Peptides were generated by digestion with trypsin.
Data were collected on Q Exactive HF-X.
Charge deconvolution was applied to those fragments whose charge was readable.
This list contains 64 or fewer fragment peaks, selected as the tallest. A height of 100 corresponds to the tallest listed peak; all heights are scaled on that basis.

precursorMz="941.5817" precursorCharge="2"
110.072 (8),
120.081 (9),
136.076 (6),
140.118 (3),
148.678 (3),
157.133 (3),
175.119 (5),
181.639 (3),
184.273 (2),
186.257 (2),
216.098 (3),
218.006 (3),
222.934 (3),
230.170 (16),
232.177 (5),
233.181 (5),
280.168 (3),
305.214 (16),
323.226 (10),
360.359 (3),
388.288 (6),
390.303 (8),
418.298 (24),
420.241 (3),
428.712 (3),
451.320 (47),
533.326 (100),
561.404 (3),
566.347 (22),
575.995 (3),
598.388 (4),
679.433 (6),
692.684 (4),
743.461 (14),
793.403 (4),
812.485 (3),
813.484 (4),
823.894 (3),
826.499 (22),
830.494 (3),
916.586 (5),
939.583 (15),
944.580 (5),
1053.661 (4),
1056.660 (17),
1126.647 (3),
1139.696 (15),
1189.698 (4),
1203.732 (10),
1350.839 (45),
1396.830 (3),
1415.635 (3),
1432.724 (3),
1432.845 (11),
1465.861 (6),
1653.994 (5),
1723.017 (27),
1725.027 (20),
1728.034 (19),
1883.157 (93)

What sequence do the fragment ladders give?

The neutral mass is 1881.149 Da for the 2+ precursor at m/z 941.5817.

Take water plus a proton (19.018) as the start and read the y series from the C-terminus:
y1 451.320: +432.302 = K(+304.21)
y2 566.347: +115.027 = D
y3 679.433: +113.086 = L/I
y4 826.499: +147.066 = F
y5 939.583: +113.084 = L/I
y7 1139.696: +200.113 = a gap (could be L/I + S, or T + V, in either order)
Beyond the last y ion, up to the whole peptide (MH+): 742.46 = residues not identified by this step

b series, N-terminal residue first, counted from a proton (1.007):
b1 418.298: +417.291 = L/I with the terminal +304.21
b2 533.326: +115.028 = D
b4 743.461: +210.135 = a gap (could be L/I + P, in either order)
b5 830.494: +87.033 = S
b7 1056.660: +226.166 = possibly L/I + L/I
b8 1203.732: +147.072 = F
From the final b ion to the whole peptide (MH+ minus water): 660.41 = residues not identified by this step

Across the two ladders, b 830.494 to the complement of y 939.583: 113.09 = L/I

That gives [TMTpro]-LD[210.135 Da]SLLFLDK[TMTpro]; these steps do not settle the rest. Mass does not tell L from I, so L stands for either.

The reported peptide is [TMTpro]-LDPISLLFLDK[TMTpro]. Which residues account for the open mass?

Gap 210.135 -> PI (210.137)
Whole peptide: calculated 1881.147 Da, measured 1881.149.

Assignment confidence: high, 99%
Assignments:
451.320: y1
566.347: y2
679.433: y3
826.499: y4
939.583: y5
1139.696: y7
418.298: b1
533.326: b2
743.461: b4
830.494: b5
1056.660: b7
1203.732: b8
812.485: b5-H2O
390.303: a1
120.081: imm. F
305.214: cleaved tag